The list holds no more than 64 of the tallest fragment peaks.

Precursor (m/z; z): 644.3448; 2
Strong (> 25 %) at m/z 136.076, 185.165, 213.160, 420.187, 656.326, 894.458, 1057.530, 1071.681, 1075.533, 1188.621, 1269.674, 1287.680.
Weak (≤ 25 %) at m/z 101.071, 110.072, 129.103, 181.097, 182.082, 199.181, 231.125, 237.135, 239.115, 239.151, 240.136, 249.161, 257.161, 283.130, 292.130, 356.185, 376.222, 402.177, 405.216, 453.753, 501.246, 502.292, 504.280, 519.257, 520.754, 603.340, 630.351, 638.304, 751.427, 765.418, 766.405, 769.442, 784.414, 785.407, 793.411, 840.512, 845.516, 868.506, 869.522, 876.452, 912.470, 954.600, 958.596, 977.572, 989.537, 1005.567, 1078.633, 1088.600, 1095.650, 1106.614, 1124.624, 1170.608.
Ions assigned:
imm Q	101.07
imm H	110.07
imm Y	136.08
y1+	182.08
a2+	185.17
b2+	213.16
HV internal	237.14
HT internal	239.12
QK internal	257.16
y2+	283.13
YQ internal	292.13
b3+	376.22
y3-H2O+	402.18
LYQ internal	405.22
y3+	420.19
y4-H2O+	501.25
KHVH internal	502.29
b4+	504.28
y4+	519.26
y5-H2O+	638.30
b6-H2O+	751.43
y6-H2O+	766.41
b6+	769.44
y6+	784.41
a7+	840.51
b7+	868.51
y7-H2O+	894.46
y7+	912.47
a8+	977.57
b8+	1005.57
y8-H2O+	1057.53
y8+	1075.53
b9-H2O+	1088.60
b9+	1106.61
y9-H2O+	1170.61
y9+	1188.62
parent+	1287.68
Candidates, best first: {"VLYQKHVHTY": "99%"}
PTMs: none
Theoretical neutral mass: 1286.6772 Da
Matched intensity: 75%
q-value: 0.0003
Protein: Phosphatidylinositol 3,4,5-trisphosphate 5-phosphatase 2 (INPPL1, O15357)
Residues: 60-69
Organism: Homo sapiens
Observed mass: 1286.675 Da
Order taken from the database: K5-H6

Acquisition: Material from Homo sapiens was analysed. Recorded for this sample: extract: MHC class I immunoprecipitated peptides. Proteolytic digestion was not part of the sample preparation. The data come from orbitrap.